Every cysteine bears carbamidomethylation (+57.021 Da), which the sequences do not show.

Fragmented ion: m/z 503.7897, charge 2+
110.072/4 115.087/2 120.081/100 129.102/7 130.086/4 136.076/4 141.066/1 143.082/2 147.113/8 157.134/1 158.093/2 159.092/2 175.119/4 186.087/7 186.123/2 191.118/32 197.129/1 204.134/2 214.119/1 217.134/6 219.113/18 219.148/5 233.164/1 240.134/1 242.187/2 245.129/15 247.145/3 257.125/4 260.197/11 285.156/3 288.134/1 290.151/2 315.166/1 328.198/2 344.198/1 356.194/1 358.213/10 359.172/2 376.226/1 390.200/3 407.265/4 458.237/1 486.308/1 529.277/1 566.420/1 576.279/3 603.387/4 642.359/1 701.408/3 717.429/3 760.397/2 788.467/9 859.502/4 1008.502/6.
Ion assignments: y1 +K = 147.113, y2 +L = 260.197, y3 +F = 407.265, y5 +VP = 603.387, y6 +N = 717.429, y7 +A = 788.467, y8 +A = 859.502, b2 +FA = 219.113, b3 +A = 290.151, y1-H2O = 129.102, y1-NH3 = 130.086, y2-H2O = 242.187, y4-H2O = 486.308, a2 = 191.118, int AA-CO = 115.087, int AA = 143.082, int AN-CO = 158.093, int AN = 186.087, int NV-CO = 186.123, int VP = 197.129, int NV = 214.119, int PF-CO = 217.134, int PF = 245.129, int AAN = 257.125, int ANV = 285.156, int VPF = 344.198, int AANV = 356.194, int PFL = 358.213, int NVPF = 458.237, imm(F) = 120.081
Sequence: FAANVPFLK
Estimated confidence: 99%
Modifications: none
Calculated mass: 1005.5648 Da
Explained intensity: 83%
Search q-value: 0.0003
Order not shown by the fragments: V5-P6

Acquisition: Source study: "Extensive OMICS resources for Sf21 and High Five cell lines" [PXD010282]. Species in the dataset: Spodoptera frugiperda and Trichoplusia ni. The digesting enzyme was trypsin. Peaks come from MaxQuant's processed lists, in which most multiply charged fragments are given as 1+.